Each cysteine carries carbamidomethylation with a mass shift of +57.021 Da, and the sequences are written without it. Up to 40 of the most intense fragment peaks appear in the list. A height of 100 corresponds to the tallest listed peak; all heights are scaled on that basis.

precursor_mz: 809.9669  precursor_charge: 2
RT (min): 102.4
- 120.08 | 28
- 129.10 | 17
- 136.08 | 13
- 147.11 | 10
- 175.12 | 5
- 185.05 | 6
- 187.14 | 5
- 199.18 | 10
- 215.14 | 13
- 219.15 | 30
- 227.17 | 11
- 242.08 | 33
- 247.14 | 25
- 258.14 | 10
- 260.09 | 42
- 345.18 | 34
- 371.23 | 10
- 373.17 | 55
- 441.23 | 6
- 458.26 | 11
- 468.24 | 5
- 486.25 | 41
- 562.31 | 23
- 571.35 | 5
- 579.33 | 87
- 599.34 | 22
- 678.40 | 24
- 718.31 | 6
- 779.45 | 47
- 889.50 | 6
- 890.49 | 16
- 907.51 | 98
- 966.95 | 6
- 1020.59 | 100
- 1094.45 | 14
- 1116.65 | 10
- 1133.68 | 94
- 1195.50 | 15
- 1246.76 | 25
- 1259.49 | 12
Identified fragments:
175.12  y1
579.33  y5
678.40  y6
779.45  y7
907.51  y8
1020.59  y9
1133.68  y10
1246.76  y11
260.09  b3
373.17  b4
486.25  b5
599.34  b6
562.31  y5-NH3
889.50  y8-H2O
890.49  y8-NH3
1116.65  y10-NH3
185.05  b2-H2O
242.08  b3-H2O
468.24  b5-H2O
345.18  a4
458.26  a5
199.18  internal LI-CO
227.17  internal LI
258.14  internal SGL
371.23  internal SGLI
Top hit: DSGLILLQTVPGHIR - 99%
Mods: none | Elemental formula: C72H123N21O21 | Monoisotopic mass: 1617.9202 Da | Mass error: -0.6 ppm | Explained intensity: 80% | Bonds covered: 9 of 14 | Measured neutral mass: 1617.919 Da

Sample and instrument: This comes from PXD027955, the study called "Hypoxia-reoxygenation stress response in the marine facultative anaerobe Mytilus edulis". Species: Mytilus edulis. Experimental condition: material: digestive gland mitochondria; extract: phosphoprotein enrichment; treatment: normoxic control. The proteins were cleaved with trypsin. The mass spectrometer was Q Exactive.